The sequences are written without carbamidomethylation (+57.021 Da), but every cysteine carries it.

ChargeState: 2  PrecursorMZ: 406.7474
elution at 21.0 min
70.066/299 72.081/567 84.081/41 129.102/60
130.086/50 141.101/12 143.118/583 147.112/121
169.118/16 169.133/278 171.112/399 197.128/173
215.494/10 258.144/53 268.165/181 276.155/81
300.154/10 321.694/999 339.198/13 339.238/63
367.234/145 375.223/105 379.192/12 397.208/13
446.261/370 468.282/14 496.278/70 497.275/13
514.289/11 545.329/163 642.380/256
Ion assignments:
  147.112 y1
  276.155 y2
  375.223 y3
  446.261 y4
  545.329 y5
  642.380 y6
  321.694 y6(2+)
  171.112 b2
  268.165 b3
  367.234 b4
  129.102 y1-H2O
  130.086 y1-NH3
  258.144 y2-H2O
  143.118 a2
  339.238 a4
  169.133 PV-CO internal
  197.128 PV internal
  300.154 AVE internal
  496.278 PVAVE internal
  70.066 imm P
  72.081 imm V
  84.081 imm K-NH3
Top hit: VAPVAVEK (prob. 0.99)
Modified residues: none; Chemical formula: C37H65N9O11; Calculated monoisotopic mass: 811.4804 Da; Matched intensity: 98%; Bond coverage: 6 of 7; Source protein: Uncharacterized protein (A0A7M7IMA8); Position in protein: 383-390; Species: Nasonia vitripennis

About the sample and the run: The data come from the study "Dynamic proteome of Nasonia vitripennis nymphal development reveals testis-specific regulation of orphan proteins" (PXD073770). Sample organism: Nasonia vitripennis. The protease here was trypsin. Recorded on Q Exactive HF.